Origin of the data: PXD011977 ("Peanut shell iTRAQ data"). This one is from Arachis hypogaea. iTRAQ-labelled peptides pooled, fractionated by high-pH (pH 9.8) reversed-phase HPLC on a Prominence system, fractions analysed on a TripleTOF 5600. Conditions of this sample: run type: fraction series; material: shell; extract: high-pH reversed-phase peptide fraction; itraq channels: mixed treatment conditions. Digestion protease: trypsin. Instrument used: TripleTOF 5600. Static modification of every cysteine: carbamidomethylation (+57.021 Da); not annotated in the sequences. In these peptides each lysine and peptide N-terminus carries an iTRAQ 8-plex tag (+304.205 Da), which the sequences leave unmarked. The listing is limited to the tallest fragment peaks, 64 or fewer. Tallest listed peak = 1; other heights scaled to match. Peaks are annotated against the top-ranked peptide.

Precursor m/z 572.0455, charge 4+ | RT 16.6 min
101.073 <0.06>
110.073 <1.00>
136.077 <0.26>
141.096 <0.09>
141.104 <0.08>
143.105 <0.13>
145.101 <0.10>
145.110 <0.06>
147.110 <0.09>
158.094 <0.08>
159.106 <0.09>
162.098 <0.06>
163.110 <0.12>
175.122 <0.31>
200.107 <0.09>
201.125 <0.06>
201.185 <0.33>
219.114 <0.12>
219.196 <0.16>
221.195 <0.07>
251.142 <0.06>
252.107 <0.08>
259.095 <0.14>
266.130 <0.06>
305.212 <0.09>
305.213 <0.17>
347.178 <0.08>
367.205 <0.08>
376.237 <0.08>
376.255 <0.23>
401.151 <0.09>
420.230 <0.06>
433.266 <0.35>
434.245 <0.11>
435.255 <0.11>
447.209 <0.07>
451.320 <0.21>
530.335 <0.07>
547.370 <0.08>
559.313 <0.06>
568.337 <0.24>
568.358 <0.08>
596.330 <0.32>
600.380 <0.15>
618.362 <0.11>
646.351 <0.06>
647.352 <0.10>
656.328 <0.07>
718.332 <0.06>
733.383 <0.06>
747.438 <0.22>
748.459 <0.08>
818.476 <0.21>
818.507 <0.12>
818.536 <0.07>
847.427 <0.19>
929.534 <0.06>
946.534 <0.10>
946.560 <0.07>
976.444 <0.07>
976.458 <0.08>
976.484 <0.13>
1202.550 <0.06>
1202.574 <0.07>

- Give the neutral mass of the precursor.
  Applying (m/z − 1.00728) × 4 yields 2284.153 Da.

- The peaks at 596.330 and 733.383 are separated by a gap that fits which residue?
  A difference of 137.053 is observed; it matches histidine (H), residue mass 137.059.

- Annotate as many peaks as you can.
  m/z 175.122: y1
m/z 600.380: y5
m/z 747.438: y6
m/z 818.476: y7
m/z 946.534: y8
m/z 376.255: b1
m/z 433.266: b2
m/z 596.330: b3
m/z 733.383: b4
m/z 367.205: b4++
m/z 847.427: b5
m/z 976.484: b6
m/z 1202.574: b8
m/z 447.209: b9+++
m/z 158.094: y1-NH3
m/z 929.534: y8-NH3
m/z 646.351: y11-H2O++
m/z 568.337: a3
m/z 252.107: HN internal
m/z 110.073: imm H
m/z 136.077: imm Y
m/z 305.212: intact tag

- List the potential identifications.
  1. AGYHNEPEHQAFAQLLR [0.99]